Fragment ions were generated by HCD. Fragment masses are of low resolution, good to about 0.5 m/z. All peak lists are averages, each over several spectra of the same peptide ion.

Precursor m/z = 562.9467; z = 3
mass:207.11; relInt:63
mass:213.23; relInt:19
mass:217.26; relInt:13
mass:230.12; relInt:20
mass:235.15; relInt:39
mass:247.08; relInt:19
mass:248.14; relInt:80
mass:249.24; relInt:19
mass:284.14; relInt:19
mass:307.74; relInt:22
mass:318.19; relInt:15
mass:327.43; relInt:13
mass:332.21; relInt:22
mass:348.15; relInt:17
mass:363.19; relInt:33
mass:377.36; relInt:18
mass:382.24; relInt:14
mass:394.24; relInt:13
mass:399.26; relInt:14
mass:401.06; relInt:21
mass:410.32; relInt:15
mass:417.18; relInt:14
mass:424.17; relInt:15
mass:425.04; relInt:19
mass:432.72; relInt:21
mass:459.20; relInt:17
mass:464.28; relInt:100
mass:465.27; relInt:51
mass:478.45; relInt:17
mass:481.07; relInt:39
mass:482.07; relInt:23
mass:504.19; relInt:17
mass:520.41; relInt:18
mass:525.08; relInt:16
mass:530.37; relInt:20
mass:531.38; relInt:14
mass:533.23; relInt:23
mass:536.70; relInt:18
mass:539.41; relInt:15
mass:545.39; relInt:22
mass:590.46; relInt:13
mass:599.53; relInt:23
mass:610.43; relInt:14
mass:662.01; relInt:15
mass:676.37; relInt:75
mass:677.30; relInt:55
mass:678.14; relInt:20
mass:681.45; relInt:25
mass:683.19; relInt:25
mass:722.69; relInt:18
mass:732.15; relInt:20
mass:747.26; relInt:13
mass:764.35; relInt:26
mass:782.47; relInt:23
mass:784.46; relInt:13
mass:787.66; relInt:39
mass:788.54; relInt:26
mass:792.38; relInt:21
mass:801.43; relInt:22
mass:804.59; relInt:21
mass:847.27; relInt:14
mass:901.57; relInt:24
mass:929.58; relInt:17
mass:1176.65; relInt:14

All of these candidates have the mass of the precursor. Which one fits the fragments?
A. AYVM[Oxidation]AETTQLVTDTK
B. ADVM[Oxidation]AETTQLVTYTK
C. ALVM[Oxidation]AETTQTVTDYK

A
Ion matches (b and y): 11 for A, 4 for B and 6 for C.

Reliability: near certain
Peak annotations:
464.28 → y4
248.14 → y2
676.37 → y6
207.11 → a2
235.15 → b2
363.19 → y3
764.35 → b7-H2O
681.45 → b6
782.47 → b7
804.59 → y7